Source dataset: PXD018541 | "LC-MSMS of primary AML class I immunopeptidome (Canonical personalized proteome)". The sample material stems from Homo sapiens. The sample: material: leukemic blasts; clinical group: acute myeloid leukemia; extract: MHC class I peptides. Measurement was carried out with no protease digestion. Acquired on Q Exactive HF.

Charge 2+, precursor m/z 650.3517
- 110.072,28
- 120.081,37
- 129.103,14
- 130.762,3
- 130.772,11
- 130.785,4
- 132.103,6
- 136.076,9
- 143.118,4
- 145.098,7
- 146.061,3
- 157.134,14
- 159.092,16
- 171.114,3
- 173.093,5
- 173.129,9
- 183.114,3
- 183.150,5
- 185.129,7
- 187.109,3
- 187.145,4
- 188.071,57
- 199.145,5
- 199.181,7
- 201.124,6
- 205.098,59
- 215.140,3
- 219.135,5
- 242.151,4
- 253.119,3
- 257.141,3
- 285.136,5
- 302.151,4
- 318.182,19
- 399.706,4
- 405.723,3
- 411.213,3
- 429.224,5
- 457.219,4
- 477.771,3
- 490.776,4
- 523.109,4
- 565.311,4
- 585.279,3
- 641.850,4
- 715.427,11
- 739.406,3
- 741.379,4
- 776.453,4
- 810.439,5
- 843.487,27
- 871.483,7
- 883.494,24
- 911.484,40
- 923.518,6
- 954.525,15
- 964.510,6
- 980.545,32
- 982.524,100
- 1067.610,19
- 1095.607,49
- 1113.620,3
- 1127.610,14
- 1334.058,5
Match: ATFHQRGIALW, 99%
Modified residues: none | Mass error: +0.4 ppm | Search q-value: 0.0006 | Stretches of unproven order: A1-T2
Fragment assignments: imm. H 110.072, imm. F 120.081, int GI-CO 143.118, a2 145.098, int IA-CO 157.134, imm. W 159.092, int GI 171.114, b2 173.093, int IA 185.129, y1 205.098, int GIA 242.151, int FH-CO 257.141, int FH 285.136, b3-H2O 302.151, y2 318.182, b7++ 399.706, a4 429.224, b4 457.219, y8++ 490.776, b5 585.279, y6 715.427, b6 741.379, y7 843.487, a8 883.494, b8 911.484, a9 954.525, b9-H2O 964.510, y8 980.545, b9 982.524, a10 1067.610, b10 1095.607, y9 1127.610